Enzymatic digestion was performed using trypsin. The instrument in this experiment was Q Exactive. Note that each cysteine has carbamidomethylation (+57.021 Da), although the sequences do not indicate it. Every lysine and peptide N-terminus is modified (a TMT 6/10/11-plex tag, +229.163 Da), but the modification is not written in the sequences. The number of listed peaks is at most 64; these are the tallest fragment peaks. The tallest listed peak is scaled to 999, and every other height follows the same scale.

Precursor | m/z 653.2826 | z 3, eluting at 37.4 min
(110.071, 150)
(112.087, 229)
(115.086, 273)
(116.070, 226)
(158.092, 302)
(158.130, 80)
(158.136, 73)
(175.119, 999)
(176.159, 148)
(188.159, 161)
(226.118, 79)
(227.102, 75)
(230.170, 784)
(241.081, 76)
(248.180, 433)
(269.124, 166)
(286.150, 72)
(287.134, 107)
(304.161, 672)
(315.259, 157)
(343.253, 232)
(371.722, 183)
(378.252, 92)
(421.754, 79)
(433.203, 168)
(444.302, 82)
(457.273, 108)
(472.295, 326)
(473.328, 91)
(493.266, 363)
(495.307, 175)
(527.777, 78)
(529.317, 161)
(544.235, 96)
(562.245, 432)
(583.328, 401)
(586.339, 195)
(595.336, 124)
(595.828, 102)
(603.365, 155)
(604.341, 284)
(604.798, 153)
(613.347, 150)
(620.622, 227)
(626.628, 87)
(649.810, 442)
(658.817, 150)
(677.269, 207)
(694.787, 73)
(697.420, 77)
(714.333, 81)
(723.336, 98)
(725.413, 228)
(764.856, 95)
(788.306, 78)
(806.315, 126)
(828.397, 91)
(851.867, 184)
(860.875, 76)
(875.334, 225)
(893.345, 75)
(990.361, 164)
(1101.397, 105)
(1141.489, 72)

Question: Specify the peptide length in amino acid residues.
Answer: Peptide length = 14 residues.

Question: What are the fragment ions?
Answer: 175.12 is y1 +R | 304.16 is y2 +E | 433.20 is y3 +E | 562.25 is y4 +E | 677.27 is y5 +D | 806.32 is y6 +E | 343.25 is b1 +L | 472.30 is b2 +E | 529.32 is b3 +G | 586.34 is b4 +G | 371.72 is b5 2+ +R | 493.27 is b7 2+ +QD | 158.09 is y1-NH3 | 286.15 is y2-H2O | 287.13 is y2-NH3 | 544.24 is y4-H2O | 788.31 is y6-H2O | 875.33 is y7-H3PO4 | 990.36 is y8-H3PO4 | 694.79 is y12-H3PO4 2+ | 725.41 is b5-NH3 | 527.78 is b8-H3PO4 2+ | 649.81 is b10-H3PO4 2+ | 714.33 is b11-H3PO4 2+ | 315.26 is a1 | 444.30 is a2 | 620.62 is parent-H3PO4 3+ | 112.09 is immonium R-NH3 | 230.17 is tag ion

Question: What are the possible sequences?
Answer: LEGGRQDS[Phospho]EDEEER, very strong

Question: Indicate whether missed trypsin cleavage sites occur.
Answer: 1 found, after R5.

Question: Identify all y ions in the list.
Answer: y1, y2, y3, y4, y5 and y6.